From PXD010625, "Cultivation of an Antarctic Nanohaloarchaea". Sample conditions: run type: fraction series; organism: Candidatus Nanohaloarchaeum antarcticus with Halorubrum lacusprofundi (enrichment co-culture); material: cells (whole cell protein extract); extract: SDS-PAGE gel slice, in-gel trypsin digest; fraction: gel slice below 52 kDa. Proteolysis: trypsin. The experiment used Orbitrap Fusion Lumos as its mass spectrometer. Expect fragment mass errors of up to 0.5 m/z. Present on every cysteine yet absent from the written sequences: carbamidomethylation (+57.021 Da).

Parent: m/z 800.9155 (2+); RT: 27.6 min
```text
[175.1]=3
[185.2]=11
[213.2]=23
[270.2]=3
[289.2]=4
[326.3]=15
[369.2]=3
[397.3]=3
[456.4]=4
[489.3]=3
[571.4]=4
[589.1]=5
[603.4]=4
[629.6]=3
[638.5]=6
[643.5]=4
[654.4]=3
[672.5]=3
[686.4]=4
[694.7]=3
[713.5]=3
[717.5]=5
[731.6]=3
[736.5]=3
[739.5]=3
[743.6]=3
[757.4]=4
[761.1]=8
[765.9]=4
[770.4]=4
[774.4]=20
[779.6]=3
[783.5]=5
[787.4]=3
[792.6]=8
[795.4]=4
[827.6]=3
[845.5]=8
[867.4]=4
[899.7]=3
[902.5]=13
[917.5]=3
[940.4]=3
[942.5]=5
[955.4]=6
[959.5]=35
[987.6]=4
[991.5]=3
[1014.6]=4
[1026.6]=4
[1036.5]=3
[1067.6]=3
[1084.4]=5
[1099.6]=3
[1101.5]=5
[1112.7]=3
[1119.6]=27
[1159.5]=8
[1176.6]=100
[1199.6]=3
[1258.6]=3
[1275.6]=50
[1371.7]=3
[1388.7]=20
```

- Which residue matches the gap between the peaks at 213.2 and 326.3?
  A gap of 113.1 fits leucine or isoleucine (L/I), residue mass 113.1.

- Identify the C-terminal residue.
  Arginine, R.

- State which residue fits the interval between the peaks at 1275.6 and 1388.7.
  Gap 113.1: leucine or isoleucine (L/I), residue mass 113.1.

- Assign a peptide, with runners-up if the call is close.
  IVIVGCGGAGNNTVNR - 99%

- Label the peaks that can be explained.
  {"y1": 175.1, "a2": 185.2, "b2": 213.2, "y2": 289.2, "b3": 326.3, "a4": 397.3, "y4": 489.3, "y5": 603.4, "y13++": 638.5, "y6": 717.5, "y7-NH3": 757.4, "y7": 774.4, "b9": 827.6, "y8": 845.5, "y9": 902.5, "y10-NH3": 942.5, "y10": 959.5, "y11-H2O": 1101.5, "b12": 1112.7, "y11": 1119.6, "y12-NH3": 1159.5, "y12": 1176.6, "y13-NH3": 1258.6, "y13": 1275.6, "y14-NH3": 1371.7, "y14": 1388.7}